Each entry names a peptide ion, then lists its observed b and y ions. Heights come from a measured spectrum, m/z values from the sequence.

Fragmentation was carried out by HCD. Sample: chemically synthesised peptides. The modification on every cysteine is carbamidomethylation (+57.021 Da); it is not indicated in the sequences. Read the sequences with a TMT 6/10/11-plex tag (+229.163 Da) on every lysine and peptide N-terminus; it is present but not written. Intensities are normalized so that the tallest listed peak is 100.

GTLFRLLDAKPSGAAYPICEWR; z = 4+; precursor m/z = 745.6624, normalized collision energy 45
175.119 93 y1
287.192 11 b1
361.198 100 y2
388.239 33 b2
402.750 28 b5^2
430.708 3 y6^2
490.241 9 y3
501.323 64 b3
515.834 4 b7^2
525.333 9 b10^3
573.348 66 b8^2
586.694 5 b12^3
605.701 14 b13^3
608.866 6 b9^2
629.380 23 b14^3
648.392 29 b4
650.271 31 y4
653.059 20 b15^3
707.414 7 b16^3
804.493 4 b5
860.408 66 y6
908.048 8 b13^2
943.567 17 b14^2
979.085 11 b15^2
1023.472 13 y7
1060.617 7 b16^2
1094.509 12 y8
1145.688 31 b8
1165.546 8 y9
1216.725 11 b9
1222.567 10 y10
1309.599 7 y11
1406.652 29 y12

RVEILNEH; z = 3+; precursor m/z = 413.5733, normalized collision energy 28
156.077 86 y1
193.639 2 b1^2
285.119 3 y2
307.695 13 b3^2
364.237 6 b4^2
399.162 4 y3
420.779 14 b5^2
477.800 71 b6^2
485.340 1 b2
512.246 7 y4
542.322 100 b7^2
614.382 3 b3
625.330 3 y5
727.466 4 b4
840.550 5 b5
954.593 11 b6

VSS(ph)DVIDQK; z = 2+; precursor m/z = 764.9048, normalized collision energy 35
329.239 41 b1
376.276 84 y1
416.271 15 b2
504.334 100 y2
619.361 28 y3
698.296 7 b4
797.364 9 b5
831.514 19 y5
946.541 10 y6
1025.475 9 b7

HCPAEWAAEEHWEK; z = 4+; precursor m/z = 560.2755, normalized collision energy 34
184.118 2 b1^2
264.134 53 b2^2
312.660 22 b3^2
348.178 70 b4^2
367.229 53 b1
376.276 35 y1
412.700 52 b5^2
414.732 37 y4^2
479.253 12 y5^2
505.318 59 y2
505.739 13 b6^2
527.260 100 b2
541.258 14 b7^2
543.775 14 y6^2
571.281 8 y12^3
576.777 3 b8^2
579.293 55 y7^2
614.812 91 y8^2
691.398 74 y3
695.350 18 b4
707.851 69 y9^2
772.373 35 y10^2
807.891 14 y11^2
824.392 32 b5
828.457 22 y4
856.418 6 y12^2
957.499 9 y5
1086.542 7 y6
1157.579 5 y7

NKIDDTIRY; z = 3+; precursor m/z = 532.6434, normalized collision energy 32
182.081 11 y1
338.182 2 y2
344.213 3 b1
351.239 6 b2^2
407.781 6 b3^2
451.266 4 y3
465.295 47 b4^2
522.808 100 b5^2
552.314 48 y4
573.332 49 b6^2
626.859 5 y8^2
629.874 27 b7^2
667.341 29 y5
782.368 5 y6
895.452 5 y7

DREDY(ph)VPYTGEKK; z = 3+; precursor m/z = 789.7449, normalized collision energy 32
345.197 31 b1
367.270 37 y2^2
373.188 18 b4^2
376.276 24 y1
431.792 9 y3^2
460.302 38 y4^2
494.702 23 b5^2
501.298 16 b2
510.826 69 y5^2
544.237 38 b6^2
592.358 4 y6^2
592.763 11 b7^2
630.341 9 b3
640.884 100 y7^2
674.295 15 b8^2
690.419 12 y8^2
724.818 5 b9^2
733.534 8 y2
745.368 72 b4
811.933 79 y9^2
817.850 5 b11^2
869.447 18 y10^2
919.598 11 y4
933.968 12 y11^2
988.397 7 b5
996.479 10 b12^2
1012.019 18 y12^2
1020.645 10 y5
1087.466 23 b6
1280.761 14 y7
1347.582 8 b8

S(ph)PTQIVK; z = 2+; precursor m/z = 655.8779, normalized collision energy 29
376.276 35 y1
397.169 100 b1
457.797 3 y6^2
475.344 21 y2
588.428 17 y3
716.487 8 y4
723.328 3 b4
817.534 3 y5
836.412 5 b5
914.587 75 y6
935.480 8 b6

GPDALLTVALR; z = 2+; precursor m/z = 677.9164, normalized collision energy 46
175.119 91 y1
287.192 30 b1
288.203 11 y2
359.240 11 y3
384.244 2 b2
458.309 10 y4
499.271 100 b3
559.356 11 y5
570.308 93 b4
672.440 10 y6
683.393 99 b5
785.524 6 y7
796.477 35 b6
856.561 44 y8
897.524 19 b7
971.588 5 y9
996.593 2 b8
1067.630 2 b9
1068.641 6 y10

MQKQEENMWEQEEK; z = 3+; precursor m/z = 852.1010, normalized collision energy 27
361.211 11 b1
376.276 34 y1
423.767 7 b3^2
487.797 10 b4^2
505.318 42 y2
552.318 36 b5^2
616.839 34 b6^2
634.361 36 y3
673.861 68 b7^2
739.381 100 b8^2
762.419 52 y4
832.420 73 b9^2
891.462 59 y5
896.942 74 b10^2
960.971 30 b11^2
1025.492 25 b12^2
1077.541 30 y6
1090.014 12 b13^2
1097.546 7 y13^2
1208.582 6 y7
1346.714 4 b7

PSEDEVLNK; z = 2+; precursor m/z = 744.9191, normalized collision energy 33
376.276 77 y1
414.255 19 b2
490.319 30 y2
603.403 23 y3
658.325 97 b4
702.471 19 y4
787.367 53 b5
831.514 100 y5
886.436 29 b6
946.541 21 y6
999.520 33 b7
1113.562 31 b8

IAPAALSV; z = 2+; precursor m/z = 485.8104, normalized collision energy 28
118.086 6 y1
205.118 49 y2
318.202 2 y3
343.254 3 b1
414.291 11 b2
582.381 23 b4
653.418 100 b5
766.502 44 b6
853.534 3 b7

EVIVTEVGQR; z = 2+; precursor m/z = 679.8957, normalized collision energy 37
175.119 52 y1
303.178 7 y2
359.213 89 b1
360.199 13 y3
458.281 78 b2
459.267 73 y4
571.365 100 b3
588.310 9 y5
670.434 73 b4
689.358 29 y6
771.481 41 b5
788.426 46 y7
900.524 82 b6
901.510 76 y8
999.592 23 b7
1000.579 77 y9
1056.614 13 b8
1184.672 18 b9